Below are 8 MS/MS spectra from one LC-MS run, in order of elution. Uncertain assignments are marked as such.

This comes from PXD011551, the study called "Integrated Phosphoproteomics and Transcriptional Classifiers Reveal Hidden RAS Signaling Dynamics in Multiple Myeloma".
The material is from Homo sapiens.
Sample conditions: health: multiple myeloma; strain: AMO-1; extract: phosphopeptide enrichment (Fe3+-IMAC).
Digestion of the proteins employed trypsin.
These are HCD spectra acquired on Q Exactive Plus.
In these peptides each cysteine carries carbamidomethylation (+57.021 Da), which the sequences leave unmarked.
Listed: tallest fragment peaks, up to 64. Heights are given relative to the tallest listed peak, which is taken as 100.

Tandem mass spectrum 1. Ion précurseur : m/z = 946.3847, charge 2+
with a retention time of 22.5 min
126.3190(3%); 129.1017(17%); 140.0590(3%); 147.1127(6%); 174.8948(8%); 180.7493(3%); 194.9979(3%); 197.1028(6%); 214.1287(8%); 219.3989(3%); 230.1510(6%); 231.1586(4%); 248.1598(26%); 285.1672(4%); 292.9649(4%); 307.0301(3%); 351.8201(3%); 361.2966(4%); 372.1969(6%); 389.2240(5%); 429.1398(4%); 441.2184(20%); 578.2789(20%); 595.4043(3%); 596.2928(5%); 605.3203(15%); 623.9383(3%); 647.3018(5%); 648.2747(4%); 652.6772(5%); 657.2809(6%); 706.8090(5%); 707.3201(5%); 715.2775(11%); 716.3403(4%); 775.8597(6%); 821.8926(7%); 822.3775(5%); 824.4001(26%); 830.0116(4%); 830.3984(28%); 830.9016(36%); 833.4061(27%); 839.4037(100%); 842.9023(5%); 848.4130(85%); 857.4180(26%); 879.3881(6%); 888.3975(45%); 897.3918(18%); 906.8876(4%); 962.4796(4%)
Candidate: GRASSHS[Phospho]S[Phospho]QTQGGGSVTK
Est. probability: 45%
Other contenders: GRASS[Phospho]HSS[Phospho]QTQGGGSVTK - 20%; GRASS[Phospho]HS[Phospho]SQTQGGGSVTK - 10%; GRASSHS[Phospho]SQT[Phospho]QGGGSVTK - 5%
The peaks do not settle the modification site.
Precursor neutral mass: 1890.755 Da
Explained peaks for the first candidate: 147.1127 -> y1; 248.1598 -> y2; 605.3203 -> y7; 962.4796 -> y10; 214.1287 -> b2; 285.1672 -> b3; 372.1969 -> b4; 596.2928 -> b6; 129.1017 -> y1-H2O; 230.1510 -> y2-H2O; 197.1028 -> b2-NH3; 441.2184 -> b5-H2O; 578.2789 -> b6-H2O; 897.3918 -> precursor-H3PO4(2+)

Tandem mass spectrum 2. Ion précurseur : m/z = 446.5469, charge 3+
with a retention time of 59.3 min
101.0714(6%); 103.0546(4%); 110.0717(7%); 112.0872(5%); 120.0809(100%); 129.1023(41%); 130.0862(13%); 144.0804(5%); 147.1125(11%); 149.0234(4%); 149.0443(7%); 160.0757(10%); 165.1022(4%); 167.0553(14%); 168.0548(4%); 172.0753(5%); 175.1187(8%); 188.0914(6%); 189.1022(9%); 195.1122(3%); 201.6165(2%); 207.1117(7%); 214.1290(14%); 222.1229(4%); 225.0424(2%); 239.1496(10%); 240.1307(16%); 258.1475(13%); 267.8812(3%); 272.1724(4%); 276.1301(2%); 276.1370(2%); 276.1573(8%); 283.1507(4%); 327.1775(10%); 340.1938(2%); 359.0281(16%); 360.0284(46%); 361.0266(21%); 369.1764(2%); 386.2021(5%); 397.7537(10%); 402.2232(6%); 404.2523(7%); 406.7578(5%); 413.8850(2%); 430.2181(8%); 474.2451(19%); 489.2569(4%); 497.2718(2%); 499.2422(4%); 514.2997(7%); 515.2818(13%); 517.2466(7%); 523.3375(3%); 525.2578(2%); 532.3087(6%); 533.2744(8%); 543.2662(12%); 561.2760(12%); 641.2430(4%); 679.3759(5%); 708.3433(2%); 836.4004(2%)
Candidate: RTS[Phospho]FSFQKEK
Est. probability: 65%
Other contenders: RT[Phospho]SFSFQKEK - 35%
The peaks do not settle the modification site.
Precursor neutral mass: 1336.619 Da
Explained peaks for the first candidate: 147.1125 -> y1; 276.1573 -> y2; 404.2523 -> y3; 532.3087 -> y4; 679.3759 -> y5; 340.1938 -> y5(2+); 129.1023 -> y1-H2O; 130.0862 -> y1-NH3; 258.1475 -> y2-H2O; 514.2997 -> y4-H2O; 515.2818 -> y4-NH3; 327.1775 -> b3-H3PO4; 474.2451 -> b4-H3PO4; 561.2760 -> b5-H3PO4; 641.2430 -> b5-H2O; 708.3433 -> b6-H3PO4; 836.4004 -> b7-H3PO4; 413.8850 -> precursor-H3PO4(3+); 386.2021 -> internal QKE; 533.2744 -> internal FQKE; 101.0714 -> immonium Q; 112.0872 -> immonium R-NH3; 120.0809 -> immonium F

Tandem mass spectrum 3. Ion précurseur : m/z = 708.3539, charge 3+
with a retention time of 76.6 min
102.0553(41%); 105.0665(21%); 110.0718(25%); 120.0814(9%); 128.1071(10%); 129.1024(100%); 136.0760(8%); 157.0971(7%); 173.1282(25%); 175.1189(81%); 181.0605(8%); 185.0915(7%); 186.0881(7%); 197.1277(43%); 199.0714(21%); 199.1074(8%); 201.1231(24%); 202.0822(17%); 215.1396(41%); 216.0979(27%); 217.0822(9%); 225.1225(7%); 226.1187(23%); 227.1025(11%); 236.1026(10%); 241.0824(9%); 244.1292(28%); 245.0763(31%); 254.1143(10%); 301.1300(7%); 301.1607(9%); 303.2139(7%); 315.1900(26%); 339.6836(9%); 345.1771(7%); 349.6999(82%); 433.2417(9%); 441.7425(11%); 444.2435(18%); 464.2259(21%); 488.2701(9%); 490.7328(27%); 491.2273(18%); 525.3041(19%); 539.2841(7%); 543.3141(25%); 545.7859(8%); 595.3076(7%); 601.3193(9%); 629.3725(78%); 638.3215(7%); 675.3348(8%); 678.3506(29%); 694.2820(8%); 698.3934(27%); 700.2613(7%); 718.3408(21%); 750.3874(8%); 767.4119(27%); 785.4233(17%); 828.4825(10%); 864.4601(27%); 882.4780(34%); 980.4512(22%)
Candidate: VTDKVLTANSNPSS[Phospho]PSAAKR
Est. probability: 98%
Modified residues: phosphorylation on S14 | Formula: C85H148N27O34P | Calculated mass: 2122.0420 Da | Bond coverage: 9 of 19 | Precursor neutral mass: 2122.040 Da
Explained peaks: 175.1189 -> y1; 303.2139 -> y2; 629.3725 -> y6; 315.1900 -> y6(2+); 980.4512 -> y9; 490.7328 -> y9(2+); 675.3348 -> y19(3+); 201.1231 -> b2; 444.2435 -> b4; 543.3141 -> b5; 828.4825 -> b8; 698.3934 -> y7-H3PO4; 349.6999 -> y7-H3PO4(2+); 785.4233 -> y8-H3PO4; 882.4780 -> y9-H3PO4; 441.7425 -> y9-H3PO4(2+); 525.3041 -> b5-H2O; 173.1282 -> a2; 157.0971 -> internal PS-CO; 185.0915 -> internal PS; 186.0881 -> internal AN; 197.1277 -> internal LT-H2O; 199.0714 -> internal TD-H2O; 202.0822 -> internal NS; 215.1396 -> internal LT; 217.0822 -> internal TD; 244.1292 -> internal DK; 345.1771 -> internal TDK

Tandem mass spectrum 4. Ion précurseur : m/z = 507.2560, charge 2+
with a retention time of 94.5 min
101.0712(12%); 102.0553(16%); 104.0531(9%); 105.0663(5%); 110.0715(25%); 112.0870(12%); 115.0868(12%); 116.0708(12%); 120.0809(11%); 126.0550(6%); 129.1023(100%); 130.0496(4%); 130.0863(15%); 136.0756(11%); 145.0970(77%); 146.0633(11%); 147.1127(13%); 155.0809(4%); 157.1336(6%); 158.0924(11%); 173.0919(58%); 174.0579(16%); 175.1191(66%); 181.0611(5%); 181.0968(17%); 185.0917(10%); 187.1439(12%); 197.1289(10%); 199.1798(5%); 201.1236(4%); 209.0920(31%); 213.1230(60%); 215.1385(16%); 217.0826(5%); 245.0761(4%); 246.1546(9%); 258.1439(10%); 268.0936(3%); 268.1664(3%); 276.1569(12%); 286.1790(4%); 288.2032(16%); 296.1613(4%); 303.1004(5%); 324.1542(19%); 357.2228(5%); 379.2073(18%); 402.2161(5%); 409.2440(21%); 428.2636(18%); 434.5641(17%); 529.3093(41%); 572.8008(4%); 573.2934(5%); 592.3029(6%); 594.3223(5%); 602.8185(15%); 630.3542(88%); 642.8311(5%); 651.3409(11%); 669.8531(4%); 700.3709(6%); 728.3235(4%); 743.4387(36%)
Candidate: TAITTAS[Phospho]IR
Est. probability: 95%
Modified residues: phosphorylation on S7 | Formula: C39H73N12O17P | Calculated mass: 1012.4954 Da | Bond coverage: 4 of 8 | Precursor neutral mass: 1012.497 Da
Explained peaks: 175.1191 -> y1; 288.2032 -> y2; 173.0919 -> b2; 286.1790 -> b3; 158.0924 -> y1-NH3; 357.2228 -> y3-H3PO4; 428.2636 -> y4-H3PO4; 529.3093 -> y5-H3PO4; 630.3542 -> y6-H3PO4; 743.4387 -> y7-H3PO4; 155.0809 -> b2-H2O; 268.1664 -> b3-H2O; 145.0970 -> a2; 112.0870 -> immonium R-NH3

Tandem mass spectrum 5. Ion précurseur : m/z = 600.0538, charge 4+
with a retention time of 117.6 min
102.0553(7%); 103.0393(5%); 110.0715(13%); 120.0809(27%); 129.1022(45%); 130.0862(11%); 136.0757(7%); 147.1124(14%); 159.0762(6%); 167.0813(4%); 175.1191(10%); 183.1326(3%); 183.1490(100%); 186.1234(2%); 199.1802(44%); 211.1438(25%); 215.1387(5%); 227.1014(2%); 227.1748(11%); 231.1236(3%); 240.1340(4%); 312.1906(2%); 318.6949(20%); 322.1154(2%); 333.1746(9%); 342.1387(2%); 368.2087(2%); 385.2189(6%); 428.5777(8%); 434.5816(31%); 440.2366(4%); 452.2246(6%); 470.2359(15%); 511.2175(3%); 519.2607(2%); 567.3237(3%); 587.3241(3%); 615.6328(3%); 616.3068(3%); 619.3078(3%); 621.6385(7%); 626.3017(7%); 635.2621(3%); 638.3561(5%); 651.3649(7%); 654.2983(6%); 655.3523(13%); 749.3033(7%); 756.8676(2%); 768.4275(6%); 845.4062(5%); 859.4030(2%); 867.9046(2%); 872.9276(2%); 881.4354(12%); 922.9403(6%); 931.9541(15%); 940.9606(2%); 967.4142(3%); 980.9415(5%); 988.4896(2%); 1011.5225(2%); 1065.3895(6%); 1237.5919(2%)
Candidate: LIPITGGNARS[Phospho]PEDQLGKHGEK
Est. probability: 98%
Modified residues: phosphorylation on S11 | Formula: C99H166N31O36P | Calculated mass: 2396.1849 Da | Bond coverage: 9 of 21 | Precursor neutral mass: 2396.186 Da
Explained peaks: 147.1124 -> y1; 333.1746 -> y3; 470.2359 -> y4; 655.3523 -> y6; 768.4275 -> y7; 1011.5225 -> y9; 619.3078 -> y11(2+); 980.9415 -> y18(2+); 654.2983 -> y18(3+); 227.1748 -> b2; 129.1022 -> y1-H2O; 130.0862 -> y1-NH3; 452.2246 -> y4-H2O; 440.2366 -> y8-NH3(2+); 881.4354 -> y17-H3PO4(2+); 931.9541 -> y18-H3PO4(2+); 988.4896 -> y19-H3PO4(2+); 199.1802 -> a2; 312.1906 -> internal PIT; 102.0553 -> immonium E; 110.0715 -> immonium H

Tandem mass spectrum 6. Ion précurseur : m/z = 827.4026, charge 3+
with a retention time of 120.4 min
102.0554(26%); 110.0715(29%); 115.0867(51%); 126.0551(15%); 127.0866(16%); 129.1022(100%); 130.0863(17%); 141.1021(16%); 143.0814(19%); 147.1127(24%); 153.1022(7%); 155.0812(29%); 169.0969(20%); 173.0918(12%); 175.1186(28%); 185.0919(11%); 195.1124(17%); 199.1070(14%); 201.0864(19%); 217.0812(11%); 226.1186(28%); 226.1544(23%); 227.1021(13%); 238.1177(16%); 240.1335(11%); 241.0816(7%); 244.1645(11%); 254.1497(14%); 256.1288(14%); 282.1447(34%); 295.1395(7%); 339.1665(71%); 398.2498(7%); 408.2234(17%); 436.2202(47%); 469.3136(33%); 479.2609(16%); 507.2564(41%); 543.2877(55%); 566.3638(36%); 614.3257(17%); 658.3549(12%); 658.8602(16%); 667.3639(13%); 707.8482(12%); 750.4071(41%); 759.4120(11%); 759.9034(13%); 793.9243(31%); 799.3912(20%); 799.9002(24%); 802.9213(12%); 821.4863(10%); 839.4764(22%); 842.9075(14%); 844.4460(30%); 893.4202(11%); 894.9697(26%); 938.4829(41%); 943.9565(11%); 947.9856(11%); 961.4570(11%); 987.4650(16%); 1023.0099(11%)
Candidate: [Gln->pyro-Glu]-QGLGPASTTSPS[Phospho]PGPRSPKAPPSSR
Est. probability: 70%
Other contenders: [Gln->pyro-Glu]-QGLGPASTTSPSPGPRS[Phospho]PKAPPSSR - 25%
The peaks do not settle the modification site.
Precursor neutral mass: 2479.186 Da
Explained peaks for the first candidate: 175.1186 -> y1; 543.2877 -> y5; 614.3257 -> y6; 839.4764 -> y8; 667.3639 -> y13(2+); 799.3912 -> y15(2+); 842.9075 -> y16(2+); 893.4202 -> y17(2+); 943.9565 -> y18(2+); 987.4650 -> y19(2+); 1023.0099 -> y20(2+); 282.1447 -> b3; 339.1665 -> b4; 436.2202 -> b5; 507.2564 -> b6; 658.3549 -> y13-H2O(2+); 658.8602 -> y13-NH3(2+); 750.4071 -> y15-H3PO4(2+); 793.9243 -> y16-H3PO4(2+); 844.4460 -> y17-H3PO4(2+); 894.9697 -> y18-H3PO4(2+); 938.4829 -> y19-H3PO4(2+); 254.1497 -> a3; 408.2234 -> a5; 479.2609 -> a6; 127.0866 -> internal GP-CO; 141.1021 -> internal PA-CO; 155.0812 -> internal GP; 169.0969 -> internal PA; 185.0919 -> internal SP; 195.1124 -> internal PP; 226.1186 -> internal GPA; 226.1544 -> internal PK; 238.1177 -> internal PAS-H2O; 256.1288 -> internal PAS; 799.9002 -> y15(2+) M+1

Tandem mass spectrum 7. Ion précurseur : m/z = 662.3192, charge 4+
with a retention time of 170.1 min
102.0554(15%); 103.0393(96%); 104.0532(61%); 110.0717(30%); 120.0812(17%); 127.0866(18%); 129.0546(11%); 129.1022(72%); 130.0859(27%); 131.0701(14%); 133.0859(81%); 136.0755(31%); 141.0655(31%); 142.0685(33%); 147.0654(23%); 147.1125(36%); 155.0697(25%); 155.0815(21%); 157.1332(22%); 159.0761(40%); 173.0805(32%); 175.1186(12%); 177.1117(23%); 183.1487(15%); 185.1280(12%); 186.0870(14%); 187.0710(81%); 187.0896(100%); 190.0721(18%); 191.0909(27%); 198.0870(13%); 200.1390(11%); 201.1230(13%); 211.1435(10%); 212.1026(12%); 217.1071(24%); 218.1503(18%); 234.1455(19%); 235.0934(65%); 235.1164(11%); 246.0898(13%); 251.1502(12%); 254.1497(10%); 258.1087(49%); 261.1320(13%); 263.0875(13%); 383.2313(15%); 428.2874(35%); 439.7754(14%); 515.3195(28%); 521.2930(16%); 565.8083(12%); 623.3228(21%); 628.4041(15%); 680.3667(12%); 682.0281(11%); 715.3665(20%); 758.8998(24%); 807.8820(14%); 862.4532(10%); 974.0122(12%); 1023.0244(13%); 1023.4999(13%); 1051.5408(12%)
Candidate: MMGGAGPGSSLEARS[Phospho]PSDLHISPLAK
Est. probability: 50%
Other contenders: MMGGAGPGSS[Phospho]LEARSPSDLHISPLAK - 15%; MMGGAGPGS[Phospho]SLEARSPSDLHISPLAK - 10%; MMGGAGPGSSLEARSPS[Phospho]DLHISPLAK - 10%
The peaks do not settle the modification site.
Precursor neutral mass: 2645.248 Da
Explained peaks for the first candidate: 147.1125 -> y1; 218.1503 -> y2; 428.2874 -> y4; 515.3195 -> y5; 628.4041 -> y6; 383.2313 -> y7(2+); 439.7754 -> y8(2+); 1023.0244 -> y19(2+); 263.0875 -> b2; 129.1022 -> y1-H2O; 130.0859 -> y1-NH3; 200.1390 -> y2-H2O; 201.1230 -> y2-NH3; 974.0122 -> y19-H3PO4(2+); 235.0934 -> a2; 186.0870 -> internal GGA; 212.1026 -> internal GPG; 246.0898 -> internal MGG; 102.0554 -> immonium E; 104.0532 -> immonium M; 110.0717 -> immonium H

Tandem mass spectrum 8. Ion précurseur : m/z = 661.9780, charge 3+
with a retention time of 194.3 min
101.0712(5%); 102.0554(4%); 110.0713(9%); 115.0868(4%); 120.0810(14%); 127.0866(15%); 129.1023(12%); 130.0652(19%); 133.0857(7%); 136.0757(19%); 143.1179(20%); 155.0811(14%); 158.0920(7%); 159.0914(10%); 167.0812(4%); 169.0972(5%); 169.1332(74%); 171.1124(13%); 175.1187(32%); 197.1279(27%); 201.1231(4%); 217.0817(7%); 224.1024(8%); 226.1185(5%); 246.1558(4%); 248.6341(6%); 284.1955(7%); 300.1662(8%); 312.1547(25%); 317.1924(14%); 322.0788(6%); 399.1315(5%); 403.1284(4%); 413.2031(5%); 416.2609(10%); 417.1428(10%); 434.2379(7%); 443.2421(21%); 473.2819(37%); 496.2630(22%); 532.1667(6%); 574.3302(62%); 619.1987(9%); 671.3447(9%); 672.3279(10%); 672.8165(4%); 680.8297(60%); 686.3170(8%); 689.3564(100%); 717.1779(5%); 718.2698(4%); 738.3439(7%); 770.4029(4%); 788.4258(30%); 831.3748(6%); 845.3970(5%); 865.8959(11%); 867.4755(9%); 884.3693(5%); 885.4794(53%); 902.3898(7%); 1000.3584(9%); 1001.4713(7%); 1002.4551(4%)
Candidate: GLLSDS[Phospho]MTDVPVDTGVAAR
Est. probability: 55%
Other contenders: GLLS[Phospho]DSMTDVPVDTGVAAR - 30%; GLLSDSMT[Phospho]DVPVDTGVAAR - 15%
The peaks do not settle the modification site.
Precursor neutral mass: 1982.912 Da
Explained peaks for the first candidate: 175.1187 -> y1; 246.1558 -> y2; 317.1924 -> y3; 416.2609 -> y4; 473.2819 -> y5; 574.3302 -> y6; 689.3564 -> y7; 788.4258 -> y8; 885.4794 -> y9; 443.2421 -> y9(2+); 171.1124 -> b2; 284.1955 -> b3; 1000.3584 -> b9; 158.0920 -> y1-NH3; 300.1662 -> y3-NH3; 671.3447 -> y7-H2O; 672.3279 -> y7-NH3; 434.2379 -> y9-H2O(2+); 686.3170 -> b7-H3PO4; 902.3898 -> b9-H3PO4; 143.1179 -> a2; 169.1332 -> internal VP-CO; 197.1279 -> internal VP; 201.1231 -> internal LS; 217.0817 -> internal TD; 312.1547 -> internal DVP; 413.2031 -> internal TDVP